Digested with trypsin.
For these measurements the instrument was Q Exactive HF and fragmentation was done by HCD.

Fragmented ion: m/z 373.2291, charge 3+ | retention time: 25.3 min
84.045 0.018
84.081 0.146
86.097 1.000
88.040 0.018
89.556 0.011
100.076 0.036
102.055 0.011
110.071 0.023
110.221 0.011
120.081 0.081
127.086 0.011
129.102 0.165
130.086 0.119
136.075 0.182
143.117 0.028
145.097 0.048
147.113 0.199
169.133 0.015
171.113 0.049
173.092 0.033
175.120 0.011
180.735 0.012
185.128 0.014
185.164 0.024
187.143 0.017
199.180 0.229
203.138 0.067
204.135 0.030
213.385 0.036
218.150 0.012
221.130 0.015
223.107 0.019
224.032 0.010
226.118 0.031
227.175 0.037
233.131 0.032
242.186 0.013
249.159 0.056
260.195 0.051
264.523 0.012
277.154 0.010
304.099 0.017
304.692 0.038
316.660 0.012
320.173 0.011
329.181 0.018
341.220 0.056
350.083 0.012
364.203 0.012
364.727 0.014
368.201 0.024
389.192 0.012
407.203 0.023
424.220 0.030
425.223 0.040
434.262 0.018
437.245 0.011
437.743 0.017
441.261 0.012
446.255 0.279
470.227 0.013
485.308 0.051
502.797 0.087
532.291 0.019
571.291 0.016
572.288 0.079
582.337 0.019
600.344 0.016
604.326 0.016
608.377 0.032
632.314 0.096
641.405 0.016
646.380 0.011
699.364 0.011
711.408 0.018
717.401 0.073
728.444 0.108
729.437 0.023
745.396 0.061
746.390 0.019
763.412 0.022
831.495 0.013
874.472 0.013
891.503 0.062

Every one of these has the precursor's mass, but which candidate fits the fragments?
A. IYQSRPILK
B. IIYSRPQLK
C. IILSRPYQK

Best fit: B

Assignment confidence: confident, 99%
Identified fragments:
- immonium Q-NH3, 84.045
- immonium K-NH3, 84.081
- immonium L/I, 86.097
- y1-H2O, 129.102
- y1-NH3, 130.086
- immonium Y, 136.075
- y1, 147.113
- a2, 199.180
- int(PQ), 226.118
- b2, 227.175
- y2-H2O, 242.186
- int(IY-CO), 249.159
- y2, 260.195
- int(IY), 277.154
- y6^2+, 364.727
- int(YSR-H2O), 389.192
- int(YSR), 407.203
- y7-H2O^2+, 437.245
- y7-NH3^2+, 437.743
- y7^2+, 446.255
- y4, 485.308
- y8^2+, 502.797
- y5, 641.405
- y6-NH3, 711.408
- y6, 728.444
- y7-NH3, 874.472
- y7, 891.503